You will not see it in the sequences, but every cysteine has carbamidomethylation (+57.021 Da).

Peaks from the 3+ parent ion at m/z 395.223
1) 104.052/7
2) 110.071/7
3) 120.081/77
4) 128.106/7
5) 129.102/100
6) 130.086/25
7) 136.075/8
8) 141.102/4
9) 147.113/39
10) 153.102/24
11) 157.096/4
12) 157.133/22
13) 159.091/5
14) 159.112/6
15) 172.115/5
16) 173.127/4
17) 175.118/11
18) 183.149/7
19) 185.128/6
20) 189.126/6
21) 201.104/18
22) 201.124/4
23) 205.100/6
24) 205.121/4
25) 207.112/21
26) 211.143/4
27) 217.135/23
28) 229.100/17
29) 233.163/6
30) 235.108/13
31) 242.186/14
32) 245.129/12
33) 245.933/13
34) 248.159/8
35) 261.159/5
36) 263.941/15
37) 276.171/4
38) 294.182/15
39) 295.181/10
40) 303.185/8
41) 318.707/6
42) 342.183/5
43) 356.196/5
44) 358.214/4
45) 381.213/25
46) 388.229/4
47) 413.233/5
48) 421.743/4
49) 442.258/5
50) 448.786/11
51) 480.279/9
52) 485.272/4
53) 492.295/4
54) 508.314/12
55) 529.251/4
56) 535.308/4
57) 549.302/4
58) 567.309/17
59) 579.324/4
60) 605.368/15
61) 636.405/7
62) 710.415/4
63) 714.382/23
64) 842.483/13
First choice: PMLKFSVSFK [99%]
Modifications: none; Molecular formula: C57H90N12O13S; Monoisotopic mass: 1182.6471 Da; Intensity explained: 51%
Peaks accounted for:
129.102  y1-H2O
120.081  imm(F)
147.113  y1
381.213  y3
130.086  y1-NH3
714.382  y6
201.104  a2
229.100  b2
567.309  y5
294.182  y2
842.483  y7
480.279  y4
104.052  imm(M)
413.233  y7-NH3++
342.183  b3
549.302  y5-H2O
421.743  y7++
276.171  y2-H2O

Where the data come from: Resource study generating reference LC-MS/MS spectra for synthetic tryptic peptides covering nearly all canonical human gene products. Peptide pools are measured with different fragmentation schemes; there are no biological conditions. The sample: run type: standard. Method used for fragmentation: HCD. The peptides are synthetic standards.